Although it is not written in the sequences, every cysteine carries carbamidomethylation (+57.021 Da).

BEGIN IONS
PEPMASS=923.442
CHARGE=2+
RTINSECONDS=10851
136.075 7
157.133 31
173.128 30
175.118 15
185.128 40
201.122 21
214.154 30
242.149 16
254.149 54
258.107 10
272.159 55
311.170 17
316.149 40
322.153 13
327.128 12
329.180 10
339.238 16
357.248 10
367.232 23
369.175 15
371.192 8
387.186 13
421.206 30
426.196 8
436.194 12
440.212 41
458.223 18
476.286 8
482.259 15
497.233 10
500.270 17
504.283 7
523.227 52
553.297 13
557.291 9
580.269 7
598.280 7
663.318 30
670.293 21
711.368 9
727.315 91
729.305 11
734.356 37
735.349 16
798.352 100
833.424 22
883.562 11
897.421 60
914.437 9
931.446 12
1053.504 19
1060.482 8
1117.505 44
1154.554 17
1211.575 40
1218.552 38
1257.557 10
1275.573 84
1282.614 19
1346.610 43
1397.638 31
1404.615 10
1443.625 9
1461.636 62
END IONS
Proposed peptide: unassigned

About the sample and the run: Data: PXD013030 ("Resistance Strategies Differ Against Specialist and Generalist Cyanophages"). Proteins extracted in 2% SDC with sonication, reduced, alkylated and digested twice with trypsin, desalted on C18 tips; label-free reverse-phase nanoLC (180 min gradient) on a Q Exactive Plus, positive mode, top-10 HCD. Recorded for this sample: organism: Synechococcus; treatment: cyanophage infection. Protease: trypsin. The fragments were produced by HCD.